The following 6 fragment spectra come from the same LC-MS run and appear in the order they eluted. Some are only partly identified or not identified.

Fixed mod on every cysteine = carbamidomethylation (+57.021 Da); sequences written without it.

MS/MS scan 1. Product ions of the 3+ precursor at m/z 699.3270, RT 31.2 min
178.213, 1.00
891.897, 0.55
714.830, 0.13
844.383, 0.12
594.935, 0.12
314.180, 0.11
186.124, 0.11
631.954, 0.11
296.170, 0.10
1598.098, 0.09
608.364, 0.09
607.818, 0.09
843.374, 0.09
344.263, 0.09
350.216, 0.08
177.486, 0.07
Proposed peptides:
  GKQPPCPK(+114.04)CGHETQETK: 85%
Mods: a diglycine remnant of ubiquitin on K8
Cleavages seen: 4 of 16
Taxon: Homo sapiens
Observed mass: 2094.959 Da
Explained peaks: b2 at 186.124 | b3-H2O at 296.170 | b3 at 314.180 | y14^3 at 594.935 | y11^2 at 714.830 | y13^2 at 843.374 | y14^2 at 891.897

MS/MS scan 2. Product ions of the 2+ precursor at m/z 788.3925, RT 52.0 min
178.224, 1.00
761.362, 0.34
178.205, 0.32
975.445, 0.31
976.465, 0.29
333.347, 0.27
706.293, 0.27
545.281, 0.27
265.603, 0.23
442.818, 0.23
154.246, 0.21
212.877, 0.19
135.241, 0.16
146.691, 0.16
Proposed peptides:
  SLASK(+114.04)DVESPSWR: 90%
Mods: a diglycine remnant of ubiquitin on K5
Cleavages seen: 3 of 12
Taxon: Homo sapiens
Observed mass: 1574.770 Da
Explained peaks: y4 at 545.281 | y6 at 761.362 | y8 at 975.445

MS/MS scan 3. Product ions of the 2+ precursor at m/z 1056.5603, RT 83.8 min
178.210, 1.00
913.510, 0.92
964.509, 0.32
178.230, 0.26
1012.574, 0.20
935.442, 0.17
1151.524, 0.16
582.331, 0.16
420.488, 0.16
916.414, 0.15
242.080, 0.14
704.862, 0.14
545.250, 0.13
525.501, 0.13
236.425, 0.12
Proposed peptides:
  ALPFWNEEIVPQIK(+114.04)EGK: 45%
  ALPFWNEEIVPQIKEGK(+114.04): 15%
Too few site-determining ions to place the modification firmly.
Observed mass: 2111.106 Da
Explained peaks for the leading candidate: internal PFWN at 545.250 | y7 at 913.510 | y15^2 at 964.509 | y8 at 1012.574

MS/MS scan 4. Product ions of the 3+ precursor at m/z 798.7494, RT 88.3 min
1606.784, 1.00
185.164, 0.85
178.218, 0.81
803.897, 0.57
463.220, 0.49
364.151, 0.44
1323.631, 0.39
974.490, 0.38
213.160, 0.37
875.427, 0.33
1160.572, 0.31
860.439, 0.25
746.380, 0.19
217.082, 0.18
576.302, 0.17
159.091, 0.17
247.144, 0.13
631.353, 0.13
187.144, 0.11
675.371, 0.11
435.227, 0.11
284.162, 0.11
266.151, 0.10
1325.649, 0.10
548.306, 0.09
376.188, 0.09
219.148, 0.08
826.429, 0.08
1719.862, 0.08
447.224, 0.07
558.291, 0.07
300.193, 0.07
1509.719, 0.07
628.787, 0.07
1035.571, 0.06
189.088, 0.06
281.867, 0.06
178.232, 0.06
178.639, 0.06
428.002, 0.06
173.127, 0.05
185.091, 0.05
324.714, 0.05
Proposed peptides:
  VISEFVIPSVYWVEDQNK(+114.04)K: 95%
Mods: a diglycine remnant of ubiquitin on K18
Cleavages seen: 11 of 18
Taxon: Homo sapiens
Observed mass: 2393.226 Da
Explained peaks: W immonium at 159.091 | internal PS at 185.091 | a2 at 185.164 | internal SE-CO at 189.088 | b2 at 213.160 | internal SE at 217.082 | internal FV-CO at 219.148 | internal FV at 247.144 | internal PSV-H2O at 266.151 | internal PSV at 284.162 | b3 at 300.193 | internal SEF at 364.151 | internal EFV at 376.188 | internal PSVY at 447.224 | internal SEFV at 463.220 | a5 at 548.306 | b5-H2O at 558.291 | b5 at 576.302 | y4 at 631.353 | b6 at 675.371 | y5 at 746.380 | y12^2 at 803.897 | y13^2 at 860.439 | y6 at 875.427 | y7 at 974.490 | y8 at 1160.572 | y9 at 1323.631 | y12 at 1606.784 | y13 at 1719.862

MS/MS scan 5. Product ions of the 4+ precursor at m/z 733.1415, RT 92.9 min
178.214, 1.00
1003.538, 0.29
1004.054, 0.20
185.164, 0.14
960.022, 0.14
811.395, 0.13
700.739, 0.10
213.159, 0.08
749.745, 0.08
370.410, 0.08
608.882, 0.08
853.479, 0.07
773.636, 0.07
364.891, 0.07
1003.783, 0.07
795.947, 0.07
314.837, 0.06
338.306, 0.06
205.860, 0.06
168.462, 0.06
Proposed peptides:
  VLSGDPQNLSDVDAFNLLLEMKLK(+114.04)R: 30%
  VLSGDPQNLSDVDAFNLLLEMK(+114.04)LKR: 30%
Too few site-determining ions to place the modification firmly.
Observed mass: 2928.537 Da
Explained peaks for the leading candidate: a2 at 185.164 | b2 at 213.159 | b8 at 811.395 | y15^2 at 960.022 | y16^2 at 1003.538

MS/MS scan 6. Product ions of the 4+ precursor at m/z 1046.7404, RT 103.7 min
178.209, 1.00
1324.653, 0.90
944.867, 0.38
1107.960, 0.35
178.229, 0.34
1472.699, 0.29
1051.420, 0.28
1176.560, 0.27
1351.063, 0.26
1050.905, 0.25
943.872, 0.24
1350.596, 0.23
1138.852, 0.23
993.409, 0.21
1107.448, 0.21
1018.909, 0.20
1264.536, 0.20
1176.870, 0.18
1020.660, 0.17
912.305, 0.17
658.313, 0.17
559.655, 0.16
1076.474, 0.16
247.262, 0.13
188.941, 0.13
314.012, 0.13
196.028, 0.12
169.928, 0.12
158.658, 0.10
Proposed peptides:
  TDEQALLSSILAK(+114.04)TASNIIDVSAADSQGM(+15.99)EQHEYM(+15.99)DR: 60%
Observed mass: 4182.932 Da
Explained peaks: b6 at 658.313 | y16^2 at 943.872 | y17^2 at 993.409 | y18^2 at 1050.905 | y19^2 at 1107.448 | y22^2 at 1264.536 | y24^2 at 1350.596

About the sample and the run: The sample was taken from Homo sapiens. Conditions of this sample: strain: HEK293T; material: cells; genotype: mysterin RING finger mutant (H4014N) overexpression; extract: K-ε-GG ubiquitin remnant peptide enrichment. enzyme=trypsin. The mass spectrometer used was Orbitrap Fusion Lumos, with HCD as the fragmentation method.